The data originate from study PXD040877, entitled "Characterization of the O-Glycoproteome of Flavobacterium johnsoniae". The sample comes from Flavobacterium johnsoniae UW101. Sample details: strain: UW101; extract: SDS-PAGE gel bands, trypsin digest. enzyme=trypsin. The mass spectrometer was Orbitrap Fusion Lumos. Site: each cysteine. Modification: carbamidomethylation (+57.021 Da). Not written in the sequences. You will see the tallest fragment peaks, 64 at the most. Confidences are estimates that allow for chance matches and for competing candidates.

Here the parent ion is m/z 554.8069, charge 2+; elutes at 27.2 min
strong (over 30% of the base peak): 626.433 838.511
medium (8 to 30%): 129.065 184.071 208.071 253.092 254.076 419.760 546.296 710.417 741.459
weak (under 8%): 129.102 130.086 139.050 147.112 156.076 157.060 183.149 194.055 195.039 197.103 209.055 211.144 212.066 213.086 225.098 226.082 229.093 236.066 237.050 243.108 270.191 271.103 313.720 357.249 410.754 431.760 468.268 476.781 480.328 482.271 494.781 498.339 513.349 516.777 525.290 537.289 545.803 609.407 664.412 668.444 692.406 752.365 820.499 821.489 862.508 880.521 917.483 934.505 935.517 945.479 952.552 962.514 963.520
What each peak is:
  147.112 y1
  357.249 y3
  513.349 y4
  626.433 y5
  313.720 y5^2
  741.459 y6
  838.511 y7
  419.760 y7^2
  952.552 y8
  476.781 y8^2
  157.060 b1
  271.103 b2
  752.365 b6
  129.102 y1-H2O
  130.086 y1-NH3
  609.407 y5-NH3
  820.499 y7-H2O
  821.489 y7-NH3
  410.754 y7-H2O^2
  468.268 y8-NH3^2
  253.092 b2-H2O
  254.076 b2-NH3
  945.479 b8-NH3
  129.065 a1
  243.108 a2
  545.803 prec-H2O^2
  546.296 prec-NH3^2
  183.149 internal-PI-CO
  211.144 internal-PI
  213.086 internal-PD
  270.191 internal-LR
  480.328 internal-LRPI
  482.271 internal-PDLR
  692.406 internal-PDLRPI
Shortlist:
* (ac)-NNPDLRPIK (moderate, 80%)
Measured neutral mass: 1107.599 Da